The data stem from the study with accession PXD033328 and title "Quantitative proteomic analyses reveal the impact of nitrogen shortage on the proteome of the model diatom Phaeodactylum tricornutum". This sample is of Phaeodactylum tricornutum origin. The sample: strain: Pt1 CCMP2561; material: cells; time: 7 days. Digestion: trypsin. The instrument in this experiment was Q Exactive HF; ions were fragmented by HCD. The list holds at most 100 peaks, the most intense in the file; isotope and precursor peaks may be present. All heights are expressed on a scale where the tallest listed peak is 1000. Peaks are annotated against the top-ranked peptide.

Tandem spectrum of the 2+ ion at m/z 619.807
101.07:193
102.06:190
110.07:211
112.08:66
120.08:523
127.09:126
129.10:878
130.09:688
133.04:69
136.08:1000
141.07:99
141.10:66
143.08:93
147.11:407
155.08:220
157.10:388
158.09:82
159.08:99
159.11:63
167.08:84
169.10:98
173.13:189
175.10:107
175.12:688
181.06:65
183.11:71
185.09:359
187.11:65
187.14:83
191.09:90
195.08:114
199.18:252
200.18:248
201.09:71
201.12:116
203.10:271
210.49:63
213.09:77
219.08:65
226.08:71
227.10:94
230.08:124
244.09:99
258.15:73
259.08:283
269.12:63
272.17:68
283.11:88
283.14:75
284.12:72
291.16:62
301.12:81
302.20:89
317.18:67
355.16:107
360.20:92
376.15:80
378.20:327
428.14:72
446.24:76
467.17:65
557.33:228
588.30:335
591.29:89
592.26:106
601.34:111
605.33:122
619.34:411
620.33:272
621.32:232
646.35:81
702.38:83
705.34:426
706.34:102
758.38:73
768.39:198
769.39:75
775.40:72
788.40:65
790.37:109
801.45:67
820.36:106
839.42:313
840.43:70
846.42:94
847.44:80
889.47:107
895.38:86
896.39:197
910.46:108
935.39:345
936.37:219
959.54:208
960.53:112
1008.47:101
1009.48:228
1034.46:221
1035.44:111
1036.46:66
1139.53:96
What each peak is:
129.10 a2
130.09 y1-NH3
136.08 immonium Y
147.11 y1
157.10 b2
230.08 GGD internal
244.09 GDA internal
258.15 LSG internal
291.16 y3
301.12 GGDA internal
378.20 y4
588.30 y6-NH3
605.33 y6
768.39 y7
769.39 y7 M+1
839.42 y8
840.43 y8 M+1
910.46 y9
1139.53 y12
Candidates:
1) VGGDAAYNLSGSK (almost certain)
PTMs: none
Molecular formula: C52H83N15O20
Calculated mass: 1237.5939 Da
Backbone bonds with an ion: 9 of 12
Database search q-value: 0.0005
Species: Phaeodactylum tricornutum
Residues the ladder does not order: G3-D4, N8-L9, G11-S12